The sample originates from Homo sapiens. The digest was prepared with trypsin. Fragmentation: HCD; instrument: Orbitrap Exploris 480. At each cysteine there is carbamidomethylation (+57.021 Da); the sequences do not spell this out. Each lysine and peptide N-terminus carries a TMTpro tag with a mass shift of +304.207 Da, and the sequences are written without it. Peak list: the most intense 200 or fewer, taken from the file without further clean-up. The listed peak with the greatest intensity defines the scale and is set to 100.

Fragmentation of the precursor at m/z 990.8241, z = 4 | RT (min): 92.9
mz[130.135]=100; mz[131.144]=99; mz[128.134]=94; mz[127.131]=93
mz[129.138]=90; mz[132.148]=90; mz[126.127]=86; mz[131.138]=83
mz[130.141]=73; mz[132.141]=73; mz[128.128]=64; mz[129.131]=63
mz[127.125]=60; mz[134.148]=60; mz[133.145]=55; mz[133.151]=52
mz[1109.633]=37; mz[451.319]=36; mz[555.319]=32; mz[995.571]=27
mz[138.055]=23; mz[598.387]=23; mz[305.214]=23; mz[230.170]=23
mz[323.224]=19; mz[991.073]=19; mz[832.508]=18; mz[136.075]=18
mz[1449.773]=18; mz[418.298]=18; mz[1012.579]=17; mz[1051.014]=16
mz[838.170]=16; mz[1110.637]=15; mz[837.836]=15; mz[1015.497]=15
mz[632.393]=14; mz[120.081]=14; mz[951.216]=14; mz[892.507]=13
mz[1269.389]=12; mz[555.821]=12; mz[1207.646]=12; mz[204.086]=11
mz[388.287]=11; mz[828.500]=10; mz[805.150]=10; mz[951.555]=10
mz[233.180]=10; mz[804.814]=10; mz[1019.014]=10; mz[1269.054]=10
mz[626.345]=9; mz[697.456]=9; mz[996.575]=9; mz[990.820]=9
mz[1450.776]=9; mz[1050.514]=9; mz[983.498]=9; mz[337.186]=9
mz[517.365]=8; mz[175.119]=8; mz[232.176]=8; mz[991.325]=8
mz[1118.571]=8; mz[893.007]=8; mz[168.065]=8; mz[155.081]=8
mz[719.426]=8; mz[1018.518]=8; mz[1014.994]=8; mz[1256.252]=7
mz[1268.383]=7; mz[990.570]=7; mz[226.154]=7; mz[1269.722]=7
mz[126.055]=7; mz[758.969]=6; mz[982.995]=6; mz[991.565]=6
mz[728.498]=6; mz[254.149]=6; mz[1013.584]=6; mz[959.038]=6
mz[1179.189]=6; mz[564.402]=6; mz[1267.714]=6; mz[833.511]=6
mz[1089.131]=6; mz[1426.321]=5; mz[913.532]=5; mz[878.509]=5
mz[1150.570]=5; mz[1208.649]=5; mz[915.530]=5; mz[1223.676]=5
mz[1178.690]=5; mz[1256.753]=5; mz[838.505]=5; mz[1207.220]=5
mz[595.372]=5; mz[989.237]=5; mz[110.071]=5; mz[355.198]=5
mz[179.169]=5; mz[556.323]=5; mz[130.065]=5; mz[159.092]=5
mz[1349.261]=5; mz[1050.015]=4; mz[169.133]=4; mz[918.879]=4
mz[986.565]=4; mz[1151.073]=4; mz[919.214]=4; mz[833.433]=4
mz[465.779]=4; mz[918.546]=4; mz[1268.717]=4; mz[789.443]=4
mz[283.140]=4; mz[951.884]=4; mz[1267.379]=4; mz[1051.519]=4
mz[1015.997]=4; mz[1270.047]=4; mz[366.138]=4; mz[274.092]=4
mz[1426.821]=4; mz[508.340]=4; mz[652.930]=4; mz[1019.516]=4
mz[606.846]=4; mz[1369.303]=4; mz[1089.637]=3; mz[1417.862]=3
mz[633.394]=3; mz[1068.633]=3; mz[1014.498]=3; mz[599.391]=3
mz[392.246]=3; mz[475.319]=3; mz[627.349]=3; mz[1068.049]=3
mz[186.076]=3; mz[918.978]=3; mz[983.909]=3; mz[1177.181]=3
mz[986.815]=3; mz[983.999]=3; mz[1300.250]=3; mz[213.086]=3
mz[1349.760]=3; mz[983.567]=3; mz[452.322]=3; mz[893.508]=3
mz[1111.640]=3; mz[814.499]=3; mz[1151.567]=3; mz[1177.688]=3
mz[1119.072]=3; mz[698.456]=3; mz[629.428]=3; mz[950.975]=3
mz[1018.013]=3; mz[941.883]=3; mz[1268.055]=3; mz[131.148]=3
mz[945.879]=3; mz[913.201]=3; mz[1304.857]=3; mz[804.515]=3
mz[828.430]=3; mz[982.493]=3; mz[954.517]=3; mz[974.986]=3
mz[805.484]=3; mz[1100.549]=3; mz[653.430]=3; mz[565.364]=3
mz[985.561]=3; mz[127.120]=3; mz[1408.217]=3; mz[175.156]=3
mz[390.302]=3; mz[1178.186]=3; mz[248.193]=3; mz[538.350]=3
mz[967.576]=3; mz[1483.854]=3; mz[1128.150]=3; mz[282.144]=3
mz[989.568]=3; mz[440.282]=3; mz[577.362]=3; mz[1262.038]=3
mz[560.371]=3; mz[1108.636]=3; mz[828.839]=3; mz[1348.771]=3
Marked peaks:
m/z 120.081: Imm-F
m/z 126.127: reporter ion
m/z 127.120: reporter ion
m/z 127.125: reporter ion
m/z 127.131: reporter ion
m/z 128.128: reporter ion
m/z 128.134: reporter ion
m/z 129.131: reporter ion
m/z 129.138: reporter ion
m/z 130.135: reporter ion
m/z 130.141: reporter ion
m/z 131.138: reporter ion
m/z 131.144: reporter ion
m/z 131.148: reporter ion
m/z 132.141: reporter ion
m/z 132.148: reporter ion
m/z 133.145: reporter ion
m/z 133.151: reporter ion
m/z 134.148: reporter ion
m/z 136.075: Imm-Y
m/z 213.086: int. PD
m/z 282.144: int. PPS
m/z 305.214: tag ion
m/z 390.302: a1
m/z 418.298: b1
m/z 451.319: y1
m/z 452.322: y1+i
m/z 517.365: b2
m/z 555.319: y7^2
m/z 555.821: y7^2+i
m/z 556.323: y7^2+2i
m/z 577.362: int. GSK
m/z 598.387: y2
m/z 599.391: y2+i
m/z 629.428: int. KPV
m/z 632.393: b3
m/z 633.394: b3+i
m/z 697.456: y3
m/z 698.456: y3+i
m/z 719.426: b4
m/z 728.498: int. PVKV
m/z 789.443: int. PDGSK
m/z 804.515: a5
m/z 804.814: b14^3
m/z 805.150: b14^3+i
m/z 805.484: b14^3+2i
m/z 814.499: b5-18
m/z 828.500: y4
m/z 832.508: b5
m/z 833.511: b5+i
m/z 837.836: b15^3
m/z 838.170: b15^3+i
m/z 838.505: b15^3+2i
m/z 892.507: b11^2
m/z 893.007: b11^2+i
m/z 893.508: b11^2+2i
m/z 913.201: b17^3
m/z 913.532: b17^3+i
m/z 915.530: y5
m/z 918.546: y17^3
m/z 918.879: y17^3+i
m/z 919.214: y17^3+2i
m/z 951.216: b18^3
m/z 951.555: b18^3+i
m/z 951.884: b18^3+2i
m/z 967.576: a6
m/z 983.567: b19^3
m/z 983.909: b19^3+i
m/z 986.565: precursor-17^4
m/z 986.815: precursor-17^4+i
m/z 990.820: precursor^4
m/z 991.073: precursor^4+i
m/z 991.325: precursor^4+2i
m/z 995.571: b6
m/z 996.575: b6+i
m/z 1012.579: y6
m/z 1013.584: y6+i
m/z 1089.131: y14^2
m/z 1089.637: y14^2+i
m/z 1109.633: y7
m/z 1110.637: y7+i
m/z 1111.640: y7+2i
m/z 1207.646: b8
m/z 1208.649: b8+i
m/z 1223.676: y8
m/z 1256.252: b15^2
m/z 1256.753: b15^2+i
m/z 1369.303: b17^2
m/z 1426.321: b18^2
m/z 1426.821: b18^2+i
m/z 1449.773: y10
m/z 1450.776: y10+i
Matches:
#1 LVN(deam)SLYPDGSKPVKVPENPPSMVFK, probability 99%
Mods: deamidation on N3
Elemental formula: C158[13C]28H299N33[15N]8O49S
Calculated mass: 3959.2588 Da
Precursor error: +2.1 ppm
Cleavages seen: 18 of 24
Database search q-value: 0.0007
Protein match: Transgelin (TAGLN, Q01995)
Position in protein: 65-89
Observed mass: 3959.267 Da
Residues the ladder does not order: P7-D8, G9-K11, P12-K14, P16-E17